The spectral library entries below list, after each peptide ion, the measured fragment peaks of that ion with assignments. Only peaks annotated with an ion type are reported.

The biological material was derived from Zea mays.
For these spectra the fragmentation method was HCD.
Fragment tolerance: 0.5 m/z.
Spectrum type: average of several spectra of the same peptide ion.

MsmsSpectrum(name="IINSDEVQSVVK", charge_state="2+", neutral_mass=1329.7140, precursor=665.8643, mz_values=[147.18,199.21,227.19,246.23,341.25,345.32,414.37,432.36,525.37,542.36,560.41,561.39,659.52,660.53,770.55,788.54,789.53,903.57,904.57,972.60,990.56,991.57,1086.64,1087.59,1088.59,1104.61,1105.64,1217.69], intensity_values=[9,100,28,9,8,5,4,17,4,5,17,4,14,5,4,17,5,22,7,3,35,11,7,18,6,94,39,7], annotation=["y(1)","a(2)","b(2)","y(2)","b(3)","y(3)","y(4)-H2O","y(4)","b(5)-H2O","y(5)-H2O","y(5)","y(5) isotope","y(6)","y(6) isotope","y(7)-H2O","y(7)","y(7) isotope","y(8)","y(8) isotope","y(9)-H2O","y(9)","y(9) isotope","y(10)-H2O","y(10)-NH3","y(10)-NH3 isotope","y(10)","y(10) isotope","y(11)"])
Assignment confidence: very high

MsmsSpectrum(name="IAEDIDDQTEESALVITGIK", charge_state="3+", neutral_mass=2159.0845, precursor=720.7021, mz_values=[317.16,418.21,429.13,524.23,531.30,542.21,630.39,743.44,744.35,814.52,900.34,901.50,902.55,1030.56,1031.60,1159.64], intensity_values=[34,63,50,12,87,24,100,84,32,42,22,75,27,47,28,19], annotation=["y(3)","y(4)","b(4)","b(5)-H2O","y(5)","b(5)","y(6)","y(7)","y(7) isotope","y(8)","b(8)","y(9)","y(9) isotope","y(10)","y(10) isotope","y(11)"])
Assignment confidence: very high

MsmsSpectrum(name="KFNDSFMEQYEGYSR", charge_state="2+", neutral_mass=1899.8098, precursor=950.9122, mz_values=[505.32,902.61,903.60,1031.59,1032.66,1309.67,1310.68,1511.73,1608.82,1625.71,1626.71,1772.83,1773.84], intensity_values=[62,93,32,100,41,79,46,61,20,91,48,51,46], annotation=["b(4)","y(7)","y(7) isotope","y(8)","y(8) isotope","y(10)","y(10) isotope","y(12)","y(13)-NH3","y(13)","y(13) isotope","y(14)","y(14) isotope"])
Assignment confidence: very high